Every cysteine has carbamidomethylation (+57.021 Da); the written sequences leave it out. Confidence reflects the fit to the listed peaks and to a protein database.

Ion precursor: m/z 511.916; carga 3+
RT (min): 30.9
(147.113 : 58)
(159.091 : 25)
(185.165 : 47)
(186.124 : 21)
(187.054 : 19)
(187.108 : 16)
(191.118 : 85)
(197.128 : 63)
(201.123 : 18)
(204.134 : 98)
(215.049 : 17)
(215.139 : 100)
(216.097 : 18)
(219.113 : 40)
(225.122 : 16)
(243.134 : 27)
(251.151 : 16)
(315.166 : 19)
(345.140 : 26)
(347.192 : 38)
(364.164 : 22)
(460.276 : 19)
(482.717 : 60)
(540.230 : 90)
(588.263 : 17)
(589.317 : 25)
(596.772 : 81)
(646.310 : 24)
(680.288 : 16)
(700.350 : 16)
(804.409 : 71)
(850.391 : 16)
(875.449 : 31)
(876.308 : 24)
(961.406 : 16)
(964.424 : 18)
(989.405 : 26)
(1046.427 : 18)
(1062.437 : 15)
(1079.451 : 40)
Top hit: ELVLDNCRSNEGK [99%]
Modified residues: only the fixed ones; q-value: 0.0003; Protein's organism: Equus caballus; Stretches of unproven order: E1-L2, C7-E11
Explained peaks: 147.113 (y1+); 186.124 (y2-H2O+); 187.108 (y2-NH3+); 204.134 (y2+); 215.139 (a2+); 225.122 (b2-H2O+); 243.134 (b2+); 315.166 (y3-H2O+); 482.717 (y8++); 540.230 (y9++); 588.263 (y10-NH3++); 596.772 (y10++); 646.310 (y11++); 850.391 (y7+); 964.424 (y8+); 1079.451 (y9+)

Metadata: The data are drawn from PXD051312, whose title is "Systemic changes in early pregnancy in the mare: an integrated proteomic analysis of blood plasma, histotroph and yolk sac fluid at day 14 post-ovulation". organism=Equus caballus. The study examines systemic proteome changes in early equine pregnancy by comparing blood plasma from pregnant and non-pregnant Thoroughbred mares at day 14 after ovulation. Plasma results were aligned with proteomes of uterine fluid (histotroph) and conceptus yolk sac fluid from 14-day pregnant mares. Digestion was done with trypsin. MS/MS fragmentation: HCD.